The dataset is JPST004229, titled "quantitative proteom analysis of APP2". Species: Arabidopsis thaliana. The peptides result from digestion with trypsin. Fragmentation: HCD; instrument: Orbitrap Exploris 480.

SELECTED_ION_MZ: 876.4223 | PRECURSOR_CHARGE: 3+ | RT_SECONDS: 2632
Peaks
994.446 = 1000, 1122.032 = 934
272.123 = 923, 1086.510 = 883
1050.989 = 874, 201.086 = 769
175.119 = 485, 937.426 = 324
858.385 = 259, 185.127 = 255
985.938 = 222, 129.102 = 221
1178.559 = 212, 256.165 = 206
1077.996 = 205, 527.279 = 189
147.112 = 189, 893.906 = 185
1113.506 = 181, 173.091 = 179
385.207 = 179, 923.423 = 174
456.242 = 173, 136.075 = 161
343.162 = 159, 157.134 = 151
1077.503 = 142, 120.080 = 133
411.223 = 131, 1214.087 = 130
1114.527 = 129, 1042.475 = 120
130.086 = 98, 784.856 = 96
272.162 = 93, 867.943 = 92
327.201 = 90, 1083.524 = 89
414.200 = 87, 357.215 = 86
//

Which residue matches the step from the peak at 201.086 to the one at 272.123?
A gap of 71.037 fits alanine (A), residue mass 71.037.

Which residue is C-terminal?
R (arginine).

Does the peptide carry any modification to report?
No, nothing to report.

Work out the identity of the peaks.
y1 +R 175.119; y8 923.423; y14 2+ 784.856; y15 2+ +F 858.385; y16 2+ +A 893.906; y17 2+ +S 937.426; y18 2+ +N 994.446; y19 2+ +L 1050.989; y20 2+ +A 1086.510; y21 2+ +A 1122.032; y22 2+ +L 1178.559; y23 2+ +A 1214.087; b2 +AE 201.086; b3 +A 272.123; b4 +L 385.207; b5 +A 456.242; b6 +A 527.279; y18-NH3 2+ 985.938; y19-NH3 2+ 1042.475; y20-H2O 2+ 1077.503; y20-NH3 2+ 1077.996; y21-NH3 2+ 1113.506; a2 173.091; a4 357.215; internal AL-CO 157.134; internal AL 185.127; internal ALA 256.165; internal ALAA 327.201; Imm-F 120.080; Imm-Y 136.075

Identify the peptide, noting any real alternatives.
AEALAALNSAFNSSSNRPAYSSQDR (confidence 0.99)